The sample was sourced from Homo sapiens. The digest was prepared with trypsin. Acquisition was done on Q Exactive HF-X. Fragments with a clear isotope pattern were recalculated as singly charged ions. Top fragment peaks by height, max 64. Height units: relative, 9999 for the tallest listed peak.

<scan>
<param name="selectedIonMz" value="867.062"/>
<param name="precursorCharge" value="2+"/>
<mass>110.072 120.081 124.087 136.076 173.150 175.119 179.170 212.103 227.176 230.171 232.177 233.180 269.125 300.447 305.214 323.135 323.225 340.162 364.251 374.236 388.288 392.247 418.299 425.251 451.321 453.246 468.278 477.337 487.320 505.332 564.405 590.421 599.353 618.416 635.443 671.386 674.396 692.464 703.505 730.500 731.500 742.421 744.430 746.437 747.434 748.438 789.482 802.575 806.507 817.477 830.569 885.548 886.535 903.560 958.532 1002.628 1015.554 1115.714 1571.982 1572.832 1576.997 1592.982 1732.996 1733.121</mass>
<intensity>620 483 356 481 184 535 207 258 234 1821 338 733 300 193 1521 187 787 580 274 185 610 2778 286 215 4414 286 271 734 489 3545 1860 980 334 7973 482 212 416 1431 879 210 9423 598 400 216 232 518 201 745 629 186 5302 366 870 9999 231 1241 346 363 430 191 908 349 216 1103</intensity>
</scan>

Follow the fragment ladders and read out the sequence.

The 2+ precursor at m/z 867.062 corresponds to a neutral mass of 1732.109 Da.

y series (read from the C-terminus; start 19.018, water plus a proton):
y1 451.321: +432.303 = K(+304.21)
y2 564.405: +113.084 = L/I
y3 635.443: +71.038 = A
y4 692.464: +57.021 = G
y5 806.507: +114.043 = N
y6 903.560: +97.053 = P
y7 1002.628: +99.068 = V
y8 1115.714: +113.086 = L/I
Last y -> MH+ (whole peptide): 617.40 = residues left unassigned

The b series goes from the N-terminus, and its starting value is a proton (1.007):
b1 392.247: +391.240 = S with the terminal +304.21
b2 505.332: +113.085 = L/I
b3 618.416: +113.084 = L/I
b4 731.500: +113.084 = L/I
b5 830.569: +99.069 = V

It matches (+304.21)-SLLLVPNGALK(+304.21), which is 1732.111 Da by calculation. These steps cannot tell L from I.

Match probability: 99%
Marked peaks:
mz,ion
212.103,internal-PN
227.176,internal-LL
269.125,internal-PNG
305.214,whole tag
340.162,internal-PNGA
364.251,a1
392.247,b1
451.321,y1
453.246,internal-PNGAL
477.337,a2
487.320,b2-H2O
505.332,b2
564.405,y2
590.421,a3
618.416,b3
635.443,y3
692.464,y4
703.505,a4
731.500,b4
789.482,y5-NH3
802.575,a5
806.507,y5
830.569,b5
886.535,y6-NH3
903.560,y6
1002.628,y7
1115.714,y8
1733.121,prec